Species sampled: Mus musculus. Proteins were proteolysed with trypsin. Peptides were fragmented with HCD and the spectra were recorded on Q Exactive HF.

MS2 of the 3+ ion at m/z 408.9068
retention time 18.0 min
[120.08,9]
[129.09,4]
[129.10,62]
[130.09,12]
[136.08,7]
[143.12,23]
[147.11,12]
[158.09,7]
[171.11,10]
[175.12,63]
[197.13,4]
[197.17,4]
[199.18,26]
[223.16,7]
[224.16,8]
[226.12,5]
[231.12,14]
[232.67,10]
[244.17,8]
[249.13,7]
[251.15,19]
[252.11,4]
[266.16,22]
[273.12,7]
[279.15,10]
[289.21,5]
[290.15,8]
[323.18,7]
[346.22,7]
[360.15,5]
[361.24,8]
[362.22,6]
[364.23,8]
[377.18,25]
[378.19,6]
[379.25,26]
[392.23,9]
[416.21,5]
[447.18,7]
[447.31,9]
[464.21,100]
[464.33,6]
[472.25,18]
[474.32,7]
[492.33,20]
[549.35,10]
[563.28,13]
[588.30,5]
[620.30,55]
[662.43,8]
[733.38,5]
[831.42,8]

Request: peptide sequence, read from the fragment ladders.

Charge 3+ and m/z 408.9068 put the neutral mass of the precursor at 1223.699 Da.

y series, read from the C-terminus, beginning at water plus a proton (19.018):
y1 175.12: +156.10 = R
y2 290.15: +115.03 = D
y3 377.18: +87.03 = S
y4 464.21: +87.03 = S
y5 563.28: +99.07 = V
y6 620.30: +57.02 = G
y7 733.38: +113.08 = L/I
From the end of the y ladder to the whole peptide (MH+): 491.33 = a gap of unknown composition

Series: b; read from: N-terminus; start: a proton (1.007):
b2 266.16: +265.15 = a gap (could be H + K, in either order)
b3 379.25: +113.09 = L/I
b4 492.33: +113.08 = L/I
b6 662.43: +170.10 = a gap (could be A + V, or G + L/I, in either order)

Together the steps give [265.15 Da]LLLGVSSDR, with each open stretch written as its mass. Mass does not tell L from I, so L stands for either.

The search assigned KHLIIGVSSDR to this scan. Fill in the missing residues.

KH accounts for the 265.15 gap (calc. 265.154).
The whole peptide comes to 1223.699 Da, against 1223.699 measured.

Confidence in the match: confident
Fragment matches: internal IG-28 = 143.12; y1-17 = 158.09; internal IG = 171.11; y1 = 175.12; internal HL-28 = 223.16; b2-17 = 249.13; internal HL = 251.15; b2 = 266.16; y2-17 = 273.12; y2 = 290.15; y3-17 = 360.15; b3-18 = 361.24; b3-17 = 362.22; internal HLI = 364.23; y3 = 377.18; b3 = 379.25; y4-17 = 447.18; y4 = 464.21; a4 = 464.33; b4-18 = 474.32; b4 = 492.33; y5 = 563.28; y6 = 620.30; b6 = 662.43; y7 = 733.38